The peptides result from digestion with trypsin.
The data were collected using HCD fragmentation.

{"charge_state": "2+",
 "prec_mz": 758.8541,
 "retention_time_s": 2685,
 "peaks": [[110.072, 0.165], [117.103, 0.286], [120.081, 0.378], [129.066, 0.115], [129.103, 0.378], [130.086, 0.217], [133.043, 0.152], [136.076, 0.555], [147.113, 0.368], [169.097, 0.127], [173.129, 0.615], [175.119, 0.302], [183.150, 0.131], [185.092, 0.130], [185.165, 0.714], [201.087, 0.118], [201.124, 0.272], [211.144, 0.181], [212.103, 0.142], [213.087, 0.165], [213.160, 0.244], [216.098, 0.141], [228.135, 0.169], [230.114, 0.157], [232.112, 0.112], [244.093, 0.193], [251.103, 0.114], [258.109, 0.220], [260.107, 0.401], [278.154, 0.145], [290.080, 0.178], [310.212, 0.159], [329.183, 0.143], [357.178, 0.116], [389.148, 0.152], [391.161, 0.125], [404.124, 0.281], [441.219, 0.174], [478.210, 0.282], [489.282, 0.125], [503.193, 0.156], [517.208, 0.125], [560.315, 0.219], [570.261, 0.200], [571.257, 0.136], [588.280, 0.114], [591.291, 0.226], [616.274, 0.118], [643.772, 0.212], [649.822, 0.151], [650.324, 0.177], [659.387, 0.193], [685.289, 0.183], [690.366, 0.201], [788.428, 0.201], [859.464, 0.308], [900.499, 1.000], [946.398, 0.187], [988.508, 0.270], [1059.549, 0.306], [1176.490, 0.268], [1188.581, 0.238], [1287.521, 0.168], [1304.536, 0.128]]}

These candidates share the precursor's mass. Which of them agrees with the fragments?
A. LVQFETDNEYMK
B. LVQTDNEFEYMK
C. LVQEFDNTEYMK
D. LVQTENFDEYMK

D = LVQTENFDEYMK. Matched b and y ion counts: 7 for A, 7 for B, 7 for C and 9 for D.

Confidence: near certain
Annotation: {"185.165": "a2", "136.076": "Y immonium", "129.103": "y1-H2O", "120.081": "F immonium", "147.113": "y1", "1176.490": "y9", "213.160": "b2", "130.086": "y1-NH3", "643.772": "y10-H2O++", "570.261": "y4", "946.398": "y7", "685.289": "y5", "441.219": "y3", "1287.521": "y10-NH3", "278.154": "y2", "329.183": "internal VQT", "1304.536": "y10", "391.161": "internal ENF"}